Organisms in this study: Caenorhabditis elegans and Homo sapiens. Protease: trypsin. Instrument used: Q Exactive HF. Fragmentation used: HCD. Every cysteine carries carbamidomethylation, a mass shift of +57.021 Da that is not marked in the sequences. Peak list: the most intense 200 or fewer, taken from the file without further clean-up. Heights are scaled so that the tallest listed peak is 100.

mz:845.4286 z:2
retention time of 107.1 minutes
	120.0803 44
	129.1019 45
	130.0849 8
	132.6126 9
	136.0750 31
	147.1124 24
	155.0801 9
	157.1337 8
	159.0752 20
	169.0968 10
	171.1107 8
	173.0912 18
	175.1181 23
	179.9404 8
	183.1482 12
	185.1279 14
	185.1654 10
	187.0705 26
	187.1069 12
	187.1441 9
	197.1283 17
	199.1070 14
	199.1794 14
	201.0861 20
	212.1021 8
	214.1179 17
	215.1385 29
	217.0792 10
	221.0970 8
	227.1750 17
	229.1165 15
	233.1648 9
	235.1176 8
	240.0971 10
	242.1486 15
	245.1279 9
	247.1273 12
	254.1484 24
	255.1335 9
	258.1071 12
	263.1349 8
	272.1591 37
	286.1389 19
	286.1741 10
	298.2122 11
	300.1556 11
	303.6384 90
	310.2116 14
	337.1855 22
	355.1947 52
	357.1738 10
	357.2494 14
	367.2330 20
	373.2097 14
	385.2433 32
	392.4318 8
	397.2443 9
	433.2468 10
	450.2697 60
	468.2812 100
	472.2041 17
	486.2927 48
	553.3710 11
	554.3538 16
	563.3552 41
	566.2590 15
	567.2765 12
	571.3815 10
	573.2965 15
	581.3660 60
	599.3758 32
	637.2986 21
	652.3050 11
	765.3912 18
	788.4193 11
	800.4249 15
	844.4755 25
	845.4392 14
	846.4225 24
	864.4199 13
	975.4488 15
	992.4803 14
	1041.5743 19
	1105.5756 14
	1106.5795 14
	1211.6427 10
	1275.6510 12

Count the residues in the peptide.
Length: 16 residues.

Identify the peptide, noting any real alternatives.
DALDGLLQQVANM[+15.9949]SAK, probability 99%

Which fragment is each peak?
129.1019 -> y1-H2O, 130.0849 -> y1-NH3, 147.1124 -> y1, 159.0752 -> a2, 187.0705 -> b2, 272.1591 -> a3, 300.1556 -> b3, 472.2041 -> b5, 566.2590 -> y5, 567.2765 -> b6-H2O, 573.2965 -> y6-CH4SO, 637.2986 -> y6, 800.4249 -> y8-CH4SO, 864.4199 -> y8, 975.4488 -> y9-NH3, 992.4803 -> y9, 1105.5756 -> y10, 1106.5795 -> b11-H2O, 1275.6510 -> y12

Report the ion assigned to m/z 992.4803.
The peak at m/z 992.4803 is y9: the last 9 residues (QQVANMSAK), charge 1+.

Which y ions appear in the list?
y1, y5, y6, y8, y9, y10 and y12.

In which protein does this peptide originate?
RNA polymerase II elongation factor ELL (ELL, P55199, Homo sapiens), residues 240 to 255.

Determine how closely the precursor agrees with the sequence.
Against the calculated m/z of 845.4274, the error is +1.4 ppm.